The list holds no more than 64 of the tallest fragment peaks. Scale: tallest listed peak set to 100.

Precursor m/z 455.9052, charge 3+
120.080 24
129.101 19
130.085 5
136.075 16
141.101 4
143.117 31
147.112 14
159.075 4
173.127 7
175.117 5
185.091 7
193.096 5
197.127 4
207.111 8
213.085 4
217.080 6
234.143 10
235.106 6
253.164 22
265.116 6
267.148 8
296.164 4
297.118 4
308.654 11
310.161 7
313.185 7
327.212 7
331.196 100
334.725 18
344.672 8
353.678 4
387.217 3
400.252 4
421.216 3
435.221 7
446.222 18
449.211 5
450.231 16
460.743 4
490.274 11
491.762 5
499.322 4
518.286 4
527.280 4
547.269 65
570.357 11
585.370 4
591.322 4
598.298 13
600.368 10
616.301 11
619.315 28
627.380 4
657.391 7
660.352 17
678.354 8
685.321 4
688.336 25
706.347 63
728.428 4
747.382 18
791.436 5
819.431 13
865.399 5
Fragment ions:
* 129.101 = y1-H2O
* 130.085 = y1-NH3
* 136.075 = Y immonium
* 143.117 = a1
* 147.112 = y1
* 185.091 = int. PS
* 213.085 = int. DP
* 217.080 = int. ES
* 234.143 = y2
* 310.161 = b4++
* 313.185 = y3-H2O
* 327.212 = b2
* 331.196 = y3
* 344.672 = b5-H2O++
* 353.678 = b5++
* 446.222 = y4
* 449.211 = int. RYE
* 450.231 = parent-NH3+++
* 460.743 = b7++
* 490.274 = b3
* 547.269 = y5
* 591.322 = a4
* 598.298 = y10++
* 619.315 = b4
* 660.352 = y6
* 678.354 = a5
* 688.336 = b5-H2O
* 706.347 = b5
* 747.382 = y7
* 791.436 = a6
* 819.431 = b6
Best candidate: [Carbamidomethyl]-IRYESLTDPSK, very likely
Mods: carbamidomethylation on the N-terminus; Calculated monoisotopic mass: 1364.6936 Da; Error: +0.1 ppm; Cleavages seen: 10 of 10; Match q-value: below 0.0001; Measured neutral mass: 1364.694 Da; Order not fixed by the main ion series: none

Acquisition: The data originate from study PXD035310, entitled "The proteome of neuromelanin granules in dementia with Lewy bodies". Organism(s): Homo sapiens. Proteolysis was carried out with trypsin. Precursors were fragmented using HCD; instrument: Orbitrap Fusion Lumos.